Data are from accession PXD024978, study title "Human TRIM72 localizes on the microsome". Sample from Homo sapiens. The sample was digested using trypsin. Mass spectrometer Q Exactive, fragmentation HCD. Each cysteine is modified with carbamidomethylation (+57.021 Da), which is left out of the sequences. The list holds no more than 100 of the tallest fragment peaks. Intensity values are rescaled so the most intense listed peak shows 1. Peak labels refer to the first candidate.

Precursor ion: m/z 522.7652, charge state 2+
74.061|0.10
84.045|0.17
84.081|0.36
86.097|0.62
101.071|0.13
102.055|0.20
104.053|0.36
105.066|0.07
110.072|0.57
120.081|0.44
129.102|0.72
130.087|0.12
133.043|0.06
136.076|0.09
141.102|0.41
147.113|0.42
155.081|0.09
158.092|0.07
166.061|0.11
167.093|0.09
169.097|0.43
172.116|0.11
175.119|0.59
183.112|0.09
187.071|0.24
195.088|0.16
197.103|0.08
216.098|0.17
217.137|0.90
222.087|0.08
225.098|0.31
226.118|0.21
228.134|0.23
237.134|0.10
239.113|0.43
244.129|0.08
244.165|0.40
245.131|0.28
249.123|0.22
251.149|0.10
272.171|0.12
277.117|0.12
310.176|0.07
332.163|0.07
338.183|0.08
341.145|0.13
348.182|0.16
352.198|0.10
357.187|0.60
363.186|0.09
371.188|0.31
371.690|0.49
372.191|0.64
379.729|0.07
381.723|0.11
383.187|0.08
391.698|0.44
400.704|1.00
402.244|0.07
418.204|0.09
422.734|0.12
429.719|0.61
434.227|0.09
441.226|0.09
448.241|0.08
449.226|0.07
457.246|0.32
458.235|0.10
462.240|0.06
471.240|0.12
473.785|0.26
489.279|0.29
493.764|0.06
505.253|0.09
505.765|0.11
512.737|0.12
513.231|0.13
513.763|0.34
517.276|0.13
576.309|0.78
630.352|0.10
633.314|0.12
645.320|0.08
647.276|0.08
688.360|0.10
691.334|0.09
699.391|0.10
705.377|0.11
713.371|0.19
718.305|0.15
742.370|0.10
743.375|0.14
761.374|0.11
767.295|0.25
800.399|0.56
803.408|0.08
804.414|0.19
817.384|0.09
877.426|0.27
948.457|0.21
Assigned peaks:
175.119  y1+ +R
402.244  y4+ +GAV
489.279  y5+ +S
576.309  y6+ +S
713.371  y7+ +H
357.187  y7++
800.399  y8+ +S
400.704  y8++
457.246  y9++ +L
245.131  b2+ +ML
332.163  b3+ +S
158.092  y1-NH3+
348.182  y7-H2O++
391.698  y8-H2O++
448.241  y9-H2O++
217.137  a2+
513.763  prec-H2O++
216.098  int(SGA)
228.134  int(GAV)
338.183  int(LSH)
86.097  imm. L/I
104.053  imm. M
110.072  imm. H
Ranked matches:
  MLSHSSGAVR (secure, 99%)
PTMs: none
Chemical formula: C42H73N15O14S
Precursor mass error: -2.3 ppm
Backbone bonds with an ion: 7 of 9
From protein: Protein FAM234A (FAM234A, Q9H0X4)
Protein positions: 320-329
Neutral mass: 1043.516 Da
Order taken from the database: G7-V9